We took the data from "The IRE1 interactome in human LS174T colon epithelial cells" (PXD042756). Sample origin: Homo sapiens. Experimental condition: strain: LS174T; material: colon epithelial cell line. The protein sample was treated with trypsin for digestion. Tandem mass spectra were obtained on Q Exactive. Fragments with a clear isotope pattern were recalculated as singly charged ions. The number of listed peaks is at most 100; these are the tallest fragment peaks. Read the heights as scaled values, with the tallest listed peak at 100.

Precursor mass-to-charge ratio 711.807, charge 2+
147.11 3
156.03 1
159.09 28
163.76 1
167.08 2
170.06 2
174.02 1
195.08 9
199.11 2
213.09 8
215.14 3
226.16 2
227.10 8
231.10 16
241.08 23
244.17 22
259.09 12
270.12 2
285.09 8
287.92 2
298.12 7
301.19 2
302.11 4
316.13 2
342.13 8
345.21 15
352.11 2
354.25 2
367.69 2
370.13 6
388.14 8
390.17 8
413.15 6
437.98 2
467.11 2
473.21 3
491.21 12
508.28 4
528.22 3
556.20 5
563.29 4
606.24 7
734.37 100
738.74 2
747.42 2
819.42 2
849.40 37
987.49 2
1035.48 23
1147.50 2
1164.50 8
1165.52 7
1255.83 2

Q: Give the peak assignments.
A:
mz,ion
147.11,y(1)
244.17,y(2)
345.21,y(3)
508.28,y(4)
734.37,y(6)
367.69,y(6)²⁺
849.40,y(7)
1035.48,y(8)
259.09,b(2)
388.14,b(3)
226.16,y(2)-H2O
1147.50,y(9)-NH3
241.08,b(2)-H2O
370.13,b(3)-H2O
556.20,b(4)-H2O
231.10,a(2)
199.11,internal-TP
213.09,internal-DP
227.10,internal-PE
298.12,internal-EW-H2O
302.11,internal-WD
316.13,internal-EW
342.13,internal-DPE
390.17,internal-PEY
491.21,internal-PEYT
159.09,W immonium

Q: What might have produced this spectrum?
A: EEEWDPEYTPK
Estimated probability: 0.99

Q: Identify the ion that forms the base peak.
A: It is y(6) at m/z 734.37: the last 6 residues (PEYTPK), charge 1+.

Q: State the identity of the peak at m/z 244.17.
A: The ion observed at m/z 244.17 is y(2). It represents the last 2 residues (PK), charge 1+.

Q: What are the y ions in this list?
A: y1, y2, y3, y4, y6, y7 and y8.

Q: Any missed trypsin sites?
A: None present.